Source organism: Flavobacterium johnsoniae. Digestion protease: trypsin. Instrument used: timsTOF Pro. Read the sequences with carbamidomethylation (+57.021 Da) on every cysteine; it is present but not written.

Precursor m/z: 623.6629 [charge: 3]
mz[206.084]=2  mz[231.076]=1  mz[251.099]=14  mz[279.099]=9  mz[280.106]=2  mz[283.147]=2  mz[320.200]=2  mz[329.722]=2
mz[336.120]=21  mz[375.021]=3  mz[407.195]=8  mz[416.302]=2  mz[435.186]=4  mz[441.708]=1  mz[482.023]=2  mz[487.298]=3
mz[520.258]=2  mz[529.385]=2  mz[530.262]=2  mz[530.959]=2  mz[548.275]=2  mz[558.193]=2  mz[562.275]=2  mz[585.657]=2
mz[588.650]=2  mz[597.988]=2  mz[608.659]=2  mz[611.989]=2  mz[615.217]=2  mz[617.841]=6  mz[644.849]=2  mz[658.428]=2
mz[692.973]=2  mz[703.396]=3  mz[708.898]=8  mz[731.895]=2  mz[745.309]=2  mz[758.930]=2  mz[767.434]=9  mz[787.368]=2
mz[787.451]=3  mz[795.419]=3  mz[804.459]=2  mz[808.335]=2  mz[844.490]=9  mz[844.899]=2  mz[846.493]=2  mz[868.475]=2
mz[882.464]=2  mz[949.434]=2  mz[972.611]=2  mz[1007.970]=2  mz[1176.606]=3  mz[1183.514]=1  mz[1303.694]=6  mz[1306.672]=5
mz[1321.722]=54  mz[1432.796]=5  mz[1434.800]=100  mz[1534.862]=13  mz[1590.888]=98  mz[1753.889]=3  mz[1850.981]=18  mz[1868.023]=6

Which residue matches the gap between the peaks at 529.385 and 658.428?
A difference of 129.043 is observed; it matches glutamate (E), residue mass 129.043.

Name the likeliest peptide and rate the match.
- DYGVISFDKGEEIIRK 99%

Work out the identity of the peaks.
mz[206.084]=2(?)  mz[231.076]=1(?)  mz[251.099]=14(a2+)  mz[279.099]=9(b2+)  mz[280.106]=2(?)  mz[283.147]=2(?)  mz[320.200]=2(?)  mz[329.722]=2(y5++)
mz[336.120]=21(b3+)  mz[375.021]=3(?)  mz[407.195]=8(a4+)  mz[416.302]=2(y3+)  mz[435.186]=4(b4+)  mz[441.708]=1(?)  mz[482.023]=2(?)  mz[487.298]=3(?)
mz[520.258]=2(?)  mz[529.385]=2(y4+)  mz[530.262]=2(b5-H2O+)  mz[530.959]=2(?)  mz[548.275]=2(b5+)  mz[558.193]=2(?)  mz[562.275]=2(?)  mz[585.657]=2(?)
mz[588.650]=2(?)  mz[597.988]=2(?)  mz[608.659]=2(?)  mz[611.989]=2(?)  mz[615.217]=2(?)  mz[617.841]=6(y10++)  mz[644.849]=2(?)  mz[658.428]=2(y5+)
mz[692.973]=2(?)  mz[703.396]=3(?)  mz[708.898]=8(y12-H2O++)  mz[731.895]=2(?)  mz[745.309]=2(?)  mz[758.930]=2(y13-NH3++)  mz[767.434]=9(y13++)  mz[787.368]=2(?)
mz[787.451]=3(?)  mz[795.419]=3(?)  mz[804.459]=2(?)  mz[808.335]=2(?)  mz[844.490]=9(y7+)  mz[844.899]=2(?)  mz[846.493]=2(?)  mz[868.475]=2(y15-H2O++)
mz[882.464]=2(?)  mz[949.434]=2(?)  mz[972.611]=2(?)  mz[1007.970]=2(?)  mz[1176.606]=3(?)  mz[1183.514]=1(?)  mz[1303.694]=6(y11-H2O+)  mz[1306.672]=5(?)
mz[1321.722]=54(y11+)  mz[1432.796]=5(?)  mz[1434.800]=100(y12+)  mz[1534.862]=13(?)  mz[1590.888]=98(y14+)  mz[1753.889]=3(?)  mz[1850.981]=18(?)  mz[1868.023]=6(?)

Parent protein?
NTE family protein (SAMN05444388_10988, A0A1M5S1J3), residues 304 to 319; number of other genes with the same peptide: 1.

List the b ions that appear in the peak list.
b2, b3, b4 and b5.

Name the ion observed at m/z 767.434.
The peak at m/z 767.434 is assigned to y13++, which represents the last 13 residues (VISFDKGEEIIRK), charge 2+.